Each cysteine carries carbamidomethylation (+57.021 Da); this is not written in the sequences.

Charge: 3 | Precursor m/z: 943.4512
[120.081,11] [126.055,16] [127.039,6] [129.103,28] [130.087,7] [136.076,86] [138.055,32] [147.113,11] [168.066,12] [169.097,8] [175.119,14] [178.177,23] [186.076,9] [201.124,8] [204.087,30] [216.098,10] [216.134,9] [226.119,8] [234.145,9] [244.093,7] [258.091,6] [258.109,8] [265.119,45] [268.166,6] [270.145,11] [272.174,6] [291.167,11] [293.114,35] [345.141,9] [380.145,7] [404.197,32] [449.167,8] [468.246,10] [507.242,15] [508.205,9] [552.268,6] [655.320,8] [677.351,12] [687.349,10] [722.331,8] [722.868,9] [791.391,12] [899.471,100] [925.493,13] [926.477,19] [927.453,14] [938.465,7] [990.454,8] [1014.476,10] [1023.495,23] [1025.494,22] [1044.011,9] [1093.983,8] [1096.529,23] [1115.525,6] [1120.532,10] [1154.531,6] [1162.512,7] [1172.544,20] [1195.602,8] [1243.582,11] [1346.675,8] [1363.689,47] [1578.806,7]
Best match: YESSLYSQEYSKPAVASFNGLSEGSK
Confidence in the match: confident, 99%
Lower-ranked matches: none in contention
Chemical formula: C125H186N30O45
Error: +4.6 ppm
Matched intensity: 48%
Backbone bonds with an ion: 14 of 25
Protein: Microtubule-associated protein 1B (Map1b, P14873)
Organism: Mus musculus
Order taken from the database: Y1-E2, S4-Y10, S11-K12, P13-A14, G20-L21, S22-E23
Identified fragments: immonium Y 136.076; y14 1363.689; a2 265.119; b2 293.114; y1-H2O 129.103; y11 1096.529; y10 1025.494; y5 507.242; y18-NH3++ 927.453; y7 677.351; y8 791.391; y3 291.167; immonium F 120.081; y1 147.113; int SQ 216.098; int SQE 345.141; y2-H2O 216.134; int YSQE 508.205; y2 234.145; y12 1195.602; int SL 201.124; int PA 169.097; int QE 258.109; b4-H2O 449.167; b3 380.145; y9 938.465; y1-NH3 130.087; y16 1578.806; int PAV 268.166

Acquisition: Digestion protease: trypsin. Note that the data were acquired on Orbitrap Fusion Lumos with HCD fragmentation.